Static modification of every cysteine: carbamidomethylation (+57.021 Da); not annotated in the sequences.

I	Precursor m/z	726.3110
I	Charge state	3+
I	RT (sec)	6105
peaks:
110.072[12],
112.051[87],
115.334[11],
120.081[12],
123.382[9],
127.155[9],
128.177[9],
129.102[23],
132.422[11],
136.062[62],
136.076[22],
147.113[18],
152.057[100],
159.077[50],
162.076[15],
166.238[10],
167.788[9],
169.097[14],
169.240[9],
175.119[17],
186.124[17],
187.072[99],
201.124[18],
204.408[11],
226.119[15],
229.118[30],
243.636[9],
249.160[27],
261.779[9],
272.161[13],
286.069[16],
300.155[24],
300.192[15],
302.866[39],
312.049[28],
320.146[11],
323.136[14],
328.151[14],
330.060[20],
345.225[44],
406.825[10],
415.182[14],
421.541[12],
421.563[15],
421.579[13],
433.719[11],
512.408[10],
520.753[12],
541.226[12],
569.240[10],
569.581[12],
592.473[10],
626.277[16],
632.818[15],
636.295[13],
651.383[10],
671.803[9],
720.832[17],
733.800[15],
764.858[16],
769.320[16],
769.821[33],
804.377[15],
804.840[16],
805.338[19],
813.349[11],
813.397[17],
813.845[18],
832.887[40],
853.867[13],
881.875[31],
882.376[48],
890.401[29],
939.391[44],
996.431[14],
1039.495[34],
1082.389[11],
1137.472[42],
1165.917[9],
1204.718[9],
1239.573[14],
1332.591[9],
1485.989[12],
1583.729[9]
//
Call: DALDGPAAEAEPEHS[+79.9663]FDGLR
Confidence: 0.99
Alternatives: none in contention
Modifications: phosphorylation on S15
Precursor mass error: +0.1 ppm
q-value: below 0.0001
Species: Homo sapiens
Measured neutral mass: 2175.911 Da
What each peak is:
immonium H	110.072
immonium F	120.081
a2	159.077
y1	175.119
b2	187.072
GPA internal	226.119
a3	272.161
b3	300.155
y3	345.225
b4	415.182
y9(2+)	569.240
y12(2+)	733.800
y13(2+)	769.320
y15-H3PO4(2+)	804.377
y14(2+)	804.840
y14(2+)+i	805.338
y7-H3PO4	813.397
y16-H3PO4(2+)	832.887
y16(2+)	881.875
y16(2+)+i	882.376
y17-H3PO4(2+)	890.401
y17(2+)	939.391
y9-H3PO4	1039.495
y9	1137.472
y11-H3PO4	1239.573

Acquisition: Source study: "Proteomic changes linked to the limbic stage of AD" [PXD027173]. The sample was sourced from Homo sapiens. The peptides result from digestion with trypsin. The mass spectrometer used was Q Exactive HF, with HCD as the fragmentation method.